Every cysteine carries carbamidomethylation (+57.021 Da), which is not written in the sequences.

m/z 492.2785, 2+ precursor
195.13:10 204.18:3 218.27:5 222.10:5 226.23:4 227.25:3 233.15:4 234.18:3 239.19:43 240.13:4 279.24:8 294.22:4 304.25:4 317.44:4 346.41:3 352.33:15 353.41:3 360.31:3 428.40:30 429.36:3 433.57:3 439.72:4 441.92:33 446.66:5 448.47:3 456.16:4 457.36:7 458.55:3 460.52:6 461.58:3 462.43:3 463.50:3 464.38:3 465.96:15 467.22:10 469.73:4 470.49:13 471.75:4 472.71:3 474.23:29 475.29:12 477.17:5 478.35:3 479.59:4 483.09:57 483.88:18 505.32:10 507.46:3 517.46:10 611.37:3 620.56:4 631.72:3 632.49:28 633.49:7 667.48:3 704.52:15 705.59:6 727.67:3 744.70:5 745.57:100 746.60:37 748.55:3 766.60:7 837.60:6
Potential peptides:
1. THIN[Deamidated]TVVAK (0.99)
Modified residues: deamidation on N4
Chemical formula: C43H74N12O14
Monoisotopic mass: 982.5447 Da
Precursor mass error: -2.3 ppm
Intensity explained: 55%
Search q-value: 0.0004
Measured neutral mass: 982.542 Da
Stretches of unproven order: T5-V6
Peaks accounted for: 745.57 is y7, 483.09 is p-H2O^2+, 239.19 is b2, 746.60 is y7 13C, 441.92 is y8^2+, 632.49 is y6, 352.33 is b3, 467.22 is b4, 517.46 is y5, 766.60 is b7, 633.49 is y6 13C, 837.60 is b8, 218.27 is y2, 748.55 is b7-H2O, 353.41 is b3 13C, 667.48 is b6

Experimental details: The biological source of the sample is Mus musculus. Conditions of this sample: run type: fraction series; material: brain; extract: whole proteome, in-gel tryptic digest; fraction: 11. The protein sample was treated with trypsin for digestion. Fragment spectra were generated by CID and measured on LTQ Orbitrap. The fragment scans are low resolution (about ±0.5 m/z).